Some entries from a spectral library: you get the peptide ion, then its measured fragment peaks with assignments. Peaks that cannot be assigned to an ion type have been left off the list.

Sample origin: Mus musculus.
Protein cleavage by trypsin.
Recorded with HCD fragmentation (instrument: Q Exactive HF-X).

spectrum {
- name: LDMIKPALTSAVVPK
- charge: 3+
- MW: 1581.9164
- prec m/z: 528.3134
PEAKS
m/z 129.102; ab 100; assignment y1-H2O / m/z 147.113; ab 15; assignment y1 / m/z 201.124; ab 31; assignment a2
m/z 226.155; ab 15; assignment y2-H2O / m/z 229.118; ab 31; assignment b2 / m/z 244.166; ab 97; assignment y2
m/z 247.075; ab 14; assignment int(DM) / m/z 343.234; ab 14; assignment y3 / m/z 357.215; ab 6; assignment int(SAVV)
m/z 359.192; ab 8; assignment int(TSAV) / m/z 360.158; ab 14; assignment b3 / m/z 383.229; ab 5; assignment int(PALT)
m/z 410.277; ab 11; assignment int(IKPA) / m/z 442.304; ab 8; assignment y4 / m/z 491.798; ab 4; assignment y10^2
m/z 513.343; ab 10; assignment y5 / m/z 541.301; ab 5; assignment int(PALTSA) / m/z 555.848; ab 7; assignment y11^2
m/z 600.371; ab 18; assignment y6 / m/z 701.415; ab 11; assignment y7 / m/z 769.430; ab 8; assignment b7
m/z 867.530; ab 6; assignment y9-H2O / m/z 882.513; ab 6; assignment b8 / m/z 964.576; ab 3; assignment y10-H2O
m/z 982.593; ab 27; assignment y10 / m/z 1110.680; ab 2; assignment y11
}
Estimated probability: 99%

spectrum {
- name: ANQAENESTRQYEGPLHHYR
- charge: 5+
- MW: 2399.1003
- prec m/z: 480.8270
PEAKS
m/z 169.061; ab 18; assignment b2-NH3 / m/z 175.119; ab 58; assignment y1 / m/z 186.087; ab 25; assignment b2
m/z 306.654; ab 52; assignment y4^2 / m/z 314.146; ab 41; assignment b3 / m/z 338.182; ab 39; assignment y2
m/z 385.183; ab 24; assignment b4 / m/z 440.233; ab 96; assignment y7^2 / m/z 475.241; ab 100; assignment y3
m/z 519.595; ab 45; assignment y12^3 / m/z 548.606; ab 94; assignment y13^3 / m/z 591.621; ab 23; assignment y14^3
m/z 612.298; ab 90; assignment y4 / m/z 725.383; ab 25; assignment y5 / m/z 822.400; ab 33; assignment y13^2
m/z 879.457; ab 21; assignment y7 / m/z 1008.495; ab 7; assignment y8
}
Estimated probability: 99%